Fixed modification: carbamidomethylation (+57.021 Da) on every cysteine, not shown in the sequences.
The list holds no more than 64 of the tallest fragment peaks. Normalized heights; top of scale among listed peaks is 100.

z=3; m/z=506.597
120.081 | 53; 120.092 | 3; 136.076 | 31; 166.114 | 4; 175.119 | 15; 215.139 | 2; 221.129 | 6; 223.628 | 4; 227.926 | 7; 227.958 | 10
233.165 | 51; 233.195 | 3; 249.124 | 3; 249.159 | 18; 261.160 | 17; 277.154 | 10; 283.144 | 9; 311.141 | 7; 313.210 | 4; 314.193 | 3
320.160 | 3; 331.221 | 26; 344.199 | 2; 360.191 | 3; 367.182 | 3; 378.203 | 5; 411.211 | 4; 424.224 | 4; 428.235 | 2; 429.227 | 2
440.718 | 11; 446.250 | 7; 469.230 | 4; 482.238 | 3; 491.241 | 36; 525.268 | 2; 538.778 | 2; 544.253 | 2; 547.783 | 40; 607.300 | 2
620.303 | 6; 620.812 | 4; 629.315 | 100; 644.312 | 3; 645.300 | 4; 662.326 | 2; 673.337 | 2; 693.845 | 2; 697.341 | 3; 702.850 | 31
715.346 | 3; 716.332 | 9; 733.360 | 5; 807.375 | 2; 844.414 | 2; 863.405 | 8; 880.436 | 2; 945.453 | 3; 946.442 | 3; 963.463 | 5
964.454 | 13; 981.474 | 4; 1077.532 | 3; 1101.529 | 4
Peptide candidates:
1. LFYLTFATDDRR 99%
Calculated monoisotopic mass: 1516.7674 Da; Cleavages seen: 10 of 11; Precursor neutral mass: 1516.769 Da; Order not fixed by the main ion series: T8-D9
What each peak is:
ion	m/z
F immonium	120.081
Y immonium	136.076
y2++	166.114
y1	175.119
int(LT)	215.139
int(TF-CO)	221.129
y3++	223.628
a2	233.165
int(TF)	249.124
int(YL-CO)	249.159
b2	261.160
int(YL)	277.154
int(FY-CO)	283.144
int(FY)	311.141
y2-H2O	313.210
y2-NH3	314.193
int(TFA)	320.160
y2	331.221
int(YLT-H2O)	360.191
y6++	367.182
int(YLT)	378.203
b3	424.224
y3-H2O	428.235
y3-NH3	429.227
y7++	440.718
y3	446.250
y8-H2O++	482.238
y8++	491.241
int(FYLT)	525.268
y9-H2O++	538.778
y4-NH3	544.253
y9++	547.783
y10-H2O++	620.303
y10++	629.315
y5-H2O	644.312
y5-NH3	645.300
y5	662.326
y11-H2O++	693.845
y11++	702.850
y6-H2O	715.346
y6-NH3	716.332
y6	733.360
y7-NH3	863.405
y7	880.436
y8-H2O	963.463
y8-NH3	964.454
y8	981.474
y9-NH3	1077.532

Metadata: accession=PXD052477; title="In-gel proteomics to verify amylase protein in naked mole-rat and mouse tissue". Organisms in this study: Mus musculus and Heterocephalus glaber. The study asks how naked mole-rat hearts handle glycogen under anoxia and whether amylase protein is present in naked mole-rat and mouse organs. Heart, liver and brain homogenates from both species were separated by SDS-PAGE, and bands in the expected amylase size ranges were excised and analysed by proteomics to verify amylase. Sample conditions: extract: in-gel tryptic digest. Proteins were cut into peptides with trypsin. Fragment spectra were generated by HCD and measured on Orbitrap Exploris 480.